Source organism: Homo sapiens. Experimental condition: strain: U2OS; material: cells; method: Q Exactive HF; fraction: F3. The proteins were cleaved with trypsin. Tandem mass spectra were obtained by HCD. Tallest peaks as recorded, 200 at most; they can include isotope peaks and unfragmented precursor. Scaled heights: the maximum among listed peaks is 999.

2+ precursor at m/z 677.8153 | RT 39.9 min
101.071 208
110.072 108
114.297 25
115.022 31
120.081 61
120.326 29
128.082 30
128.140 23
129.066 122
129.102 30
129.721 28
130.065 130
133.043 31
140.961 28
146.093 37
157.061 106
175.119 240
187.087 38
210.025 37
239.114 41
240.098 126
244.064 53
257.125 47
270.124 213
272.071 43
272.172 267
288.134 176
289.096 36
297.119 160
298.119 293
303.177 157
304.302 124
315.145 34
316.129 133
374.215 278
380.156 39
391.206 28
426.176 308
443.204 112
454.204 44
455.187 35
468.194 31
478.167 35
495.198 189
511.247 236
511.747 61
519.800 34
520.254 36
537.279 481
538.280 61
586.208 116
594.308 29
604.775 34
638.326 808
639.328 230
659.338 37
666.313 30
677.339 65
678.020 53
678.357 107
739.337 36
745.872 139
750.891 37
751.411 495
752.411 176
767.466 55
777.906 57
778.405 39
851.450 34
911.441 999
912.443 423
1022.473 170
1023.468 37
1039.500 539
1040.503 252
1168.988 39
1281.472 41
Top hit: EWQC(+57.02)LTYAQR, near certain
Molecular formula: C59H87N17O18S
Calculated monoisotopic mass: 1353.6136 Da
Mass error: +1.8 ppm
Explained intensity: 68%
Bonds covered: 8 of 9
Source protein: Zinc finger protein 311 (ZNF311, Q5JNZ3)
Position in protein: 77-86
Organism: Homo sapiens
Precursor neutral mass: 1353.616 Da
Annotation:
mz,ion
101.07,imm Q
133.04,imm C(cam)
175.12,y1
288.13,a2
289.10,int. QC(+57.02)
298.12,b2-H2O
303.18,y2
315.15,int. WQ
316.13,b2
374.22,y3
426.18,b3-H2O
511.25,y8-H2O^2
511.75,y8-H2O^2 isotope
520.25,y8^2
537.28,y4
538.28,y4 isotope
586.21,b4-H2O
604.78,y9-NH3^2
638.33,y5
639.33,y5 isotope
751.41,y6
752.41,y6 isotope
911.44,y7
912.44,y7 isotope
1022.47,y8-NH3
1023.47,y8-NH3 isotope
1039.50,y8
1040.50,y8 isotope